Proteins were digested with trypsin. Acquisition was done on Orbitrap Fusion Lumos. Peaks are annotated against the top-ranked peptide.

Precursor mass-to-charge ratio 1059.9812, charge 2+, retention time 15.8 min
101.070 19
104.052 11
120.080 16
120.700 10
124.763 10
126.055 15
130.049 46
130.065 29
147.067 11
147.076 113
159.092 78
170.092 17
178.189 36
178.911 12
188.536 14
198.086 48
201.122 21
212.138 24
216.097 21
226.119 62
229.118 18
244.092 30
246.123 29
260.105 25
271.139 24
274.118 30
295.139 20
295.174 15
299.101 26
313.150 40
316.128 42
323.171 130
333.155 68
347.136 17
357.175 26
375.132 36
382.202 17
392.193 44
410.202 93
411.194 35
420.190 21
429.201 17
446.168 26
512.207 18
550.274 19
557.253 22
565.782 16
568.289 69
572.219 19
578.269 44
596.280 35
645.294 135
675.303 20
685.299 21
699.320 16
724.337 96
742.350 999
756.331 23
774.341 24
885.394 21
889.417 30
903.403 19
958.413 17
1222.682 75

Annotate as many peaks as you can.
{"y1": 147.076, "y2": 333.155, "y3": 420.190, "y5": 645.294, "y6": 742.350, "y7": 889.417, "b3": 216.097, "b4": 347.136, "b8": 774.341, "y1-NH3": 130.049, "y2-NH3": 316.128, "y6-H2O": 724.337, "b3-H2O": 198.086, "b6-H2O": 572.219, "b7-H2O": 685.299, "b8-H2O": 756.331, "internal DL-CO": 201.122, "internal PQ": 226.119, "internal DL": 229.118, "internal QD": 244.092, "internal SW-CO": 246.123, "internal MQ": 260.105, "internal SW": 274.118, "internal PQS-H2O": 295.139, "internal PQS": 313.150, "internal PPQ": 323.171, "internal QDL": 357.175, "internal MQD": 375.132, "internal PPQS": 410.202, "internal AMQD": 446.168, "internal PPQSW": 596.280, "immonium Q": 101.070, "immonium M": 104.052, "immonium F": 120.080, "immonium W": 159.092}

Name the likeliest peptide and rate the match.
GSAMQDLAEVNNFPPQSWQ
Estimated probability: 99%
Alternatives: none in contention

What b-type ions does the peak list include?
b3, b4 and b8.